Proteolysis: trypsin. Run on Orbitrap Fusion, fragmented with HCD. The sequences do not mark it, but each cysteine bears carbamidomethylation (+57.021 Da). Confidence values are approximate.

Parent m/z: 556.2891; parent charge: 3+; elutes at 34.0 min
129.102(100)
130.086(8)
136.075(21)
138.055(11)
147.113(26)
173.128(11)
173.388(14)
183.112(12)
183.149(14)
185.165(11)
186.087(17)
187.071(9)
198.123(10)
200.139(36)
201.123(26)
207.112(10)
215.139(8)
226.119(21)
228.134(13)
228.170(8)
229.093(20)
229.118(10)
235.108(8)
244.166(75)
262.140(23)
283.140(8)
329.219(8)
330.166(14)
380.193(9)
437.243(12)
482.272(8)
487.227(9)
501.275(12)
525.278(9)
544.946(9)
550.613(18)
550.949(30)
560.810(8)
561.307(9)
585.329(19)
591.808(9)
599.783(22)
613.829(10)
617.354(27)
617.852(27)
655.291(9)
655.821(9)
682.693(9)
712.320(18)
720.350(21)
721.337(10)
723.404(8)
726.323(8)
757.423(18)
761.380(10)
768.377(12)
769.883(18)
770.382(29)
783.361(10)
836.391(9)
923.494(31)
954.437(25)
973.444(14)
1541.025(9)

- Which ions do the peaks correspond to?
  147.113 → y1 +K
262.140 → y2 +D
655.291 → y5 +TYE
768.377 → y6 +L
954.437 → y8 +GE
655.821 → y11++ +EVK
720.350 → y12++ +E
769.883 → y13++ +V
228.170 → b2 +KV
585.329 → b5 +EEV
129.102 → y1-H2O
130.086 → y1-NH3
329.219 → a3
550.613 → precursor-NH3+++
136.075 → imm(Y)
550.949 → precursor-NH3+++ isotope
770.382 → y13++ isotope

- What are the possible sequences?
  KVEEVKGELTYEDK, probability 99%

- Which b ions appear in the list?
  b2 and b5.